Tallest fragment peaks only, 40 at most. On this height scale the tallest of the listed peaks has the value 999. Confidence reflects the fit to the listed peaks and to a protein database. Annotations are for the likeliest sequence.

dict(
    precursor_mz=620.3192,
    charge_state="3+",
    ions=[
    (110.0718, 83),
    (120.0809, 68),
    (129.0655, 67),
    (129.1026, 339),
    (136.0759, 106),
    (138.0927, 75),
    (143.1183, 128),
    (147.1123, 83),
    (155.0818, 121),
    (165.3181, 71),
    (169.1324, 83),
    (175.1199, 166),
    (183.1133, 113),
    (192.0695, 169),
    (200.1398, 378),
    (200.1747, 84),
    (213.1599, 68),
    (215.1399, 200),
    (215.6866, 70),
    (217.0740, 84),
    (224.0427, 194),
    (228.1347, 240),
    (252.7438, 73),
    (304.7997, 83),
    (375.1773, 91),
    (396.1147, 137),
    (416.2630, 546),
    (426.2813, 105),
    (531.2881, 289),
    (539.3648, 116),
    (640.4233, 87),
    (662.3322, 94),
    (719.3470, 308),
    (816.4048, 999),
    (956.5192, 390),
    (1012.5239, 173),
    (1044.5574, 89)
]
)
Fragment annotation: 175.12 -> y1; 416.26 -> y4; 531.29 -> y5; 662.33 -> y6; 719.35 -> y7; 816.40 -> y8; 426.28 -> b4; 539.36 -> b5; 640.42 -> b6; 956.52 -> b10; 155.08 -> internal PG; 213.16 -> internal VL; 215.14 -> internal LT
Call: RIGVLTSGGDSPGMN[Deamidated]AAVR
How sure: very high
PTMs: deamidation on N15; Mass error: -0.5 ppm; Intensity explained: 53%; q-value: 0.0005; Protein's organism: Bacillus subtilis

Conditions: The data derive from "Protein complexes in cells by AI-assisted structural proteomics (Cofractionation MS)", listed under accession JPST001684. Source species: Bacillus subtilis subsp. subtilis str. 168. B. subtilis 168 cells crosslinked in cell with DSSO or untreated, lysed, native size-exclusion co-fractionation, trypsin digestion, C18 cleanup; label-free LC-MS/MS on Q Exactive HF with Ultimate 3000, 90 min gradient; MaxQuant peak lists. Enzyme used for proteolysis: trypsin.